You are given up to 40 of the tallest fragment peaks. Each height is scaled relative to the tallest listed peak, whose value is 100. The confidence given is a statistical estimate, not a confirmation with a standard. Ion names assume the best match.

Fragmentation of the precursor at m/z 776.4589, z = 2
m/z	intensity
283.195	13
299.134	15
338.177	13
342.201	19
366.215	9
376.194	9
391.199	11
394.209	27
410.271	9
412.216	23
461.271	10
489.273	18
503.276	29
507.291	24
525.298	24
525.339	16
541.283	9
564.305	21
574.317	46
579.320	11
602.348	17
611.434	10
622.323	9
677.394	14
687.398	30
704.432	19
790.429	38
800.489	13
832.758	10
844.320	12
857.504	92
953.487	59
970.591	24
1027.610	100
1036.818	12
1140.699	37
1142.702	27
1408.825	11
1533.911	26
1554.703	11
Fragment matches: 503.276 y4+; 574.317 y5+; 687.398 y6+; 800.489 y7+; 857.504 y8+; 970.591 y9+; 1027.610 y10+; 1140.699 y11+; 704.432 y14++; 299.134 b4+; 412.216 b5+; 525.298 b6+; 394.209 b5-H2O+; 507.291 b6-H2O+; 564.305 b7-H2O+; 677.394 b8-H2O+
Best hit: SGPGLIGLGIIALQDK, 99%
Elemental formula: C70H122N18O21
Precursor error: +0.0 ppm
Matched intensity: 58%
Neutral mass: 1550.903 Da

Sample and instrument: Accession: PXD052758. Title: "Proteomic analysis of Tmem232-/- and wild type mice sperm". The sample comes from Mus musculus. Proteins were digested with trypsin. Spectra were acquired on timsTOF Pro. Where isotope peaks gave a fragment's charge, it was converted to its singly charged m/z.